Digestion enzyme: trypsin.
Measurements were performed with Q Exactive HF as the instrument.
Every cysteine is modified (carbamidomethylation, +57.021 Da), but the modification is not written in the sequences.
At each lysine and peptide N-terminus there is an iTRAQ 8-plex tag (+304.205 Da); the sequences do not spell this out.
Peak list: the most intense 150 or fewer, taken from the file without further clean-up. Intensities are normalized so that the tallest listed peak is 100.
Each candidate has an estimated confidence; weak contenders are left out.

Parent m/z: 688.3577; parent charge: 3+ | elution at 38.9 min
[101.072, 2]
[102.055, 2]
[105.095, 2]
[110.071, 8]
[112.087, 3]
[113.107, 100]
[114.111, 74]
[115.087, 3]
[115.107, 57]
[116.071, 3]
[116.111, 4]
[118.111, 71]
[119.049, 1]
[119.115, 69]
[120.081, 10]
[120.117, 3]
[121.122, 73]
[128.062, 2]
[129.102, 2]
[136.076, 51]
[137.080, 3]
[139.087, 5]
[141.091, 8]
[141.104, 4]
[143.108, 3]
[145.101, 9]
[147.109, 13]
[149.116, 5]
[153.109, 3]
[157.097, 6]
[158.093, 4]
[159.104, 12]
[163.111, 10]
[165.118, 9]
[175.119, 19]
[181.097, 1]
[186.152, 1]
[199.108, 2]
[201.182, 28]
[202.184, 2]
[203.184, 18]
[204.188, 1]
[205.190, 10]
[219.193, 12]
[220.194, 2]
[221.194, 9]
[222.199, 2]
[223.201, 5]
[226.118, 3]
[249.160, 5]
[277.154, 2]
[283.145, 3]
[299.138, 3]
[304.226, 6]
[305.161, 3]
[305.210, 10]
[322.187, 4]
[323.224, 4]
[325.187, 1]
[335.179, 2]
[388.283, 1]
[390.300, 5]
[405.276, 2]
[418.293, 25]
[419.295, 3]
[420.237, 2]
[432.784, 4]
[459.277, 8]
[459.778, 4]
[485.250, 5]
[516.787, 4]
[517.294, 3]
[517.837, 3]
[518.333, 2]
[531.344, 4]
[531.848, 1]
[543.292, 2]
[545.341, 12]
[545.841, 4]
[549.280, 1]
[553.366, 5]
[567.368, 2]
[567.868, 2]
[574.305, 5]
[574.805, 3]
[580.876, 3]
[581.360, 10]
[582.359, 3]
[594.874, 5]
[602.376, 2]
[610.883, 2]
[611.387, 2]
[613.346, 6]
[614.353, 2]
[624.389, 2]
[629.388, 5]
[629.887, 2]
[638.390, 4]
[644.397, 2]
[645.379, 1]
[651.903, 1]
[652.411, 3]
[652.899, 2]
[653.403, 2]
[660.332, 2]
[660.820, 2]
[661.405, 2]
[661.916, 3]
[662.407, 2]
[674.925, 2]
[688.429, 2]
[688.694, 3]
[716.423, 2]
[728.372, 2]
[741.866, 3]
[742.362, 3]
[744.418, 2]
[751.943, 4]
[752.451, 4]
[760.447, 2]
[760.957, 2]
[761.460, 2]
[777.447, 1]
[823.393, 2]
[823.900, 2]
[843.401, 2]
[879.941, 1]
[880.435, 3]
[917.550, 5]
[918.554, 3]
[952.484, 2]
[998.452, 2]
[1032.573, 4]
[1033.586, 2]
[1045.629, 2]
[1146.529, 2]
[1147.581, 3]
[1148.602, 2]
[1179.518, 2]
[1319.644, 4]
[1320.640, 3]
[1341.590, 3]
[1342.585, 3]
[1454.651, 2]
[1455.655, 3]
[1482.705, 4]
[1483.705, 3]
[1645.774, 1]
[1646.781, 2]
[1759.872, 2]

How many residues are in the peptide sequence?
The peptide has 11 residues.

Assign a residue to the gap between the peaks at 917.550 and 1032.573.
The observed gap, 115.023, agrees with the residue mass of aspartate (D), 115.027.

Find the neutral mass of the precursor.
The m/z less the proton mass (1.00728), all multiplied by 3, is 2062.051 Da.

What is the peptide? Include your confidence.
LYYGDDDKYFR
Confidence: firm

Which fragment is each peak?
113.107 reporter | 114.111 reporter | 121.122 reporter | 118.111 reporter | 119.115 reporter | 115.107 reporter | 136.076 immonium Y | 418.293 b1 | 175.119 y1 | 305.210 intact tag | 581.360 b2 | 459.277 y4^2 | 390.300 a1 | 574.305 y6^2 | 553.366 a2 | 917.550 y4 | 485.250 y3 | 322.187 y2 | 516.787 y5^2 | 158.093 y1-17 | 1319.644 y8 | 1482.705 y9 | 459.778 y4^2 isotope | 1032.573 y5 | 116.111 reporter | 419.295 b1 isotope | 137.080 immonium Y isotope | 742.362 y9^2 isotope | 1320.640 y8 isotope | 120.117 reporter | 517.294 y5^2 isotope | 112.087 immonium R-17 | 1147.581 y6 | 1483.705 y9 isotope | 741.866 y9^2 | 574.805 y6^2 isotope | 918.554 y4 isotope | 305.161 y2-17 | 582.359 b2 isotope | 823.393 y10^2 | 1033.586 y5 isotope | 1646.781 y10 isotope | 660.332 y8^2 | 823.900 y10^2 isotope | 1146.529 b7 | 716.423 a3 | 744.418 b3 | 1645.774 y10

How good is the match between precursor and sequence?
That is an error of -5.3 ppm, since the calculated m/z is 688.3613.

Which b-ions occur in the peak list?
b1, b2, b3 and b7.

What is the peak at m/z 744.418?
m/z: 744.418 | Ion: b3 | Description: the first 3 residues (LYY), charge 1+

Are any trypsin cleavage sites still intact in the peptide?
1 (after K8).